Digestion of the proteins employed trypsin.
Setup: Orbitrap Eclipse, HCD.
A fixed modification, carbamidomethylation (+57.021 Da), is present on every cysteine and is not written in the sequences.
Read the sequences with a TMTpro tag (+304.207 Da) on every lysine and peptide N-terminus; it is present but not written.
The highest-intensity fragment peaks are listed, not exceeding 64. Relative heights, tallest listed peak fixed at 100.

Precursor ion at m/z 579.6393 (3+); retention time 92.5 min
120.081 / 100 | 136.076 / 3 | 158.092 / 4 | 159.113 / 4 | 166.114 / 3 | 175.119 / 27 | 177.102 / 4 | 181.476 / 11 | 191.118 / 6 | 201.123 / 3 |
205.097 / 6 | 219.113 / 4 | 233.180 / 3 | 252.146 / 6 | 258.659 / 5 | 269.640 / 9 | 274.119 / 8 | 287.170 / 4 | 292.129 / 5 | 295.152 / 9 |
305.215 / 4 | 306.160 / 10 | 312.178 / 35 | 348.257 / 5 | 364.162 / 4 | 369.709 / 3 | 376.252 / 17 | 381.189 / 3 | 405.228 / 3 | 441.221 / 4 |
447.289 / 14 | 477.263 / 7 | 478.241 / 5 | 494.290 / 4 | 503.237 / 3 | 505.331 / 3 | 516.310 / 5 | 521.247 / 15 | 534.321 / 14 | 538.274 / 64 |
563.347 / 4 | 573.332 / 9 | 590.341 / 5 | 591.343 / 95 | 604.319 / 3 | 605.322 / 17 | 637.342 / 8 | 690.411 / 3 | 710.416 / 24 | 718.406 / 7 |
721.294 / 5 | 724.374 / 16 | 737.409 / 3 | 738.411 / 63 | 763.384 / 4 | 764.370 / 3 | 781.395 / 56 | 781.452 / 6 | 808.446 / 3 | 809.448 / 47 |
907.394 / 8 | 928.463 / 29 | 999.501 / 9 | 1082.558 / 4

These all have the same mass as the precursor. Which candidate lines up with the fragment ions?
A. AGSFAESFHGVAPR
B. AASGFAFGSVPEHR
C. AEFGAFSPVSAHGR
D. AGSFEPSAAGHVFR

B, which is AASGFAFGSVPEHR.

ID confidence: 99%
Peak identities: 175.119 = y1 | 312.178 = y2 | 441.221 = y3 | 538.274 = y4 | 269.640 = y4++ | 637.342 = y5 | 724.374 = y6 | 781.395 = y7 | 928.463 = y8 | 999.501 = y9 | 376.252 = b1 | 447.289 = b2 | 534.321 = b3 | 591.343 = b4 | 738.411 = b5 | 809.448 = b6 | 158.092 = y1-NH3 | 295.152 = y2-NH3 | 521.247 = y4-NH3 | 763.384 = y7-H2O | 764.370 = y7-NH3 | 516.310 = b3-H2O | 573.332 = b4-H2O | 1082.558 = b9-H2O | 348.257 = a1 | 563.347 = a4 | 710.416 = a5 | 781.452 = a6 | 177.102 = internal-GF-CO | 191.118 = internal-FA-CO | 205.097 = internal-GF | 219.113 = internal-FA | 274.119 = internal-SGF-H2O | 292.129 = internal-SGF | 364.162 = internal-PEH | 120.081 = imm. F | 305.215 = whole tag